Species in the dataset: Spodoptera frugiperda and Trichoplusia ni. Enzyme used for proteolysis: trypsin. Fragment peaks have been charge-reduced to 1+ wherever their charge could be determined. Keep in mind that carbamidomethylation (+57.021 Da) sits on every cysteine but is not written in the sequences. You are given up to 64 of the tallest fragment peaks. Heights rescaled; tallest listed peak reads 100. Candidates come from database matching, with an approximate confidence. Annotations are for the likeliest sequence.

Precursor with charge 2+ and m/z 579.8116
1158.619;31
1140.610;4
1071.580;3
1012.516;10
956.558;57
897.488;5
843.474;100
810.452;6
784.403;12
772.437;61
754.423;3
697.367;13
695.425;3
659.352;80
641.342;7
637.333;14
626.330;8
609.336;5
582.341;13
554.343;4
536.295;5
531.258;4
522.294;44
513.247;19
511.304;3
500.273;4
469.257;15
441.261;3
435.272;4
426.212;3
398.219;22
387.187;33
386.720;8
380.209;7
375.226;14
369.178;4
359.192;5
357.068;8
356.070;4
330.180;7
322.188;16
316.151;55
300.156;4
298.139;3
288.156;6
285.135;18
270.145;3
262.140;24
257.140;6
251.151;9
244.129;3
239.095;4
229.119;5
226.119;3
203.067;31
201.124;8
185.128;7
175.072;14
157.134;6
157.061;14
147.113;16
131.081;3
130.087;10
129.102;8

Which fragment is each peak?
y1 at 147.11 | y2 at 262.14 | y3 at 375.23 | y4 at 522.29 | y5 at 659.35 | y5 2+ at 330.18 | y6 at 772.44 | y6 2+ at 386.72 | y7 at 843.47 | y8 at 956.56 | y9 at 1071.58 | y9 2+ at 536.30 | b2 at 203.07 | b3 at 316.15 | b4 at 387.19 | b5 at 500.27 | b6 at 637.33 | b7 at 784.40 | b8 at 897.49 | b9 at 1012.52 | y1-H2O at 129.10 | y1-NH3 at 130.09 | y2-H2O at 244.13 | y5-H2O at 641.34 | y6-H2O at 754.42 | b3-H2O at 298.14 | b4-H2O at 369.18 | a2 at 175.07 | a3 at 288.16 | a4 at 359.19 | a6 at 609.34 | precursor at 1158.62 | int LA-CO at 157.13 | int LA at 185.13 | int DL-CO at 201.12 | int DL at 229.12 | int IH at 251.15 | int HF-CO at 257.14 | int HF at 285.14 | int DLA at 300.16 | int AIH at 322.19 | int IHF at 398.22 | int LAIH at 435.27 | int AIHF at 469.26 | int IHFL at 511.30 | int HFLD at 513.25

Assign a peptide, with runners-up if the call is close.
SDLAIHFLDK
How sure: 0.99

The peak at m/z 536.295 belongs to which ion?
The identity of the m/z 536.295 peak is y9 2+: the last 9 residues (DLAIHFLDK), charge 2+.

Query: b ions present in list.
b2, b3, b4, b5, b6, b7, b8 and b9.